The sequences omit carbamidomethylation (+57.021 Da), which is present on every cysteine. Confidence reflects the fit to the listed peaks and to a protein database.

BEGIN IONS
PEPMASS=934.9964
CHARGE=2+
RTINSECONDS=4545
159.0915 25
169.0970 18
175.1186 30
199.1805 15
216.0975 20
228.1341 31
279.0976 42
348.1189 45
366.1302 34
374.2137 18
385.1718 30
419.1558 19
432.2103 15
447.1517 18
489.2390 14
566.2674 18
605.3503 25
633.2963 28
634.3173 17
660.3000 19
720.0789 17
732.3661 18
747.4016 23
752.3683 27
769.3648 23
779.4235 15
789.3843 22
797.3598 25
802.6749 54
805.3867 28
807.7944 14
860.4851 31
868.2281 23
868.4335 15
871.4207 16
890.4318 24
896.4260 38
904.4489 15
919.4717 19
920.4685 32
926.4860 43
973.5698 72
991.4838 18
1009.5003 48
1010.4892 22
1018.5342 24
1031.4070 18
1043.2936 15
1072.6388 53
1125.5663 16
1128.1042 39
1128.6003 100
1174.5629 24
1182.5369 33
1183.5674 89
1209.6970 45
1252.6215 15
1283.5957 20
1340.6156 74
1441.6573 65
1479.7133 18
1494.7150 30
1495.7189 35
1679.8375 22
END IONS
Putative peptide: (pyro)-QSISNFHVLLLQTETR [confident, 99%]
PTMs: cyclisation to pyroglutamate on the N-terminus; Theoretical neutral mass: 1867.9792 Da; Precursor mass error: -0.5 ppm; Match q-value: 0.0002; Protein match: Formin-binding protein 4 (FNBP4, Q8N3X1)
Peaks accounted for: 175.1186 -> y1 +R; 634.3173 -> y5; 747.4016 -> y6 +L; 860.4851 -> y7 +L; 973.5698 -> y8 +L; 1072.6388 -> y9 +V; 1209.6970 -> y10 +H; 605.3503 -> y10(2+); 779.4235 -> y13(2+) +SNF; 660.3000 -> b6; 797.3598 -> b7 +H; 896.4260 -> b8 +V; 769.3648 -> a7; 868.4335 -> a8; 926.4860 -> p-NH3(2+)

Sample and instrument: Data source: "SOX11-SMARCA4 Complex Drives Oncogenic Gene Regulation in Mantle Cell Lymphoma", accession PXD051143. Species: Homo sapiens. The sample: strain: JVM2; material: nuclear protein extract; genotype: BioID2-SOX11 fusion; treatment: doxycycline 0.1 ug/mL and biotin 50 uM; time: 24 h; extract: streptavidin pull-down of biotinylated proteins. Digestion of the proteins employed trypsin. Which instrument and fragmentation? Orbitrap Fusion Lumos and HCD.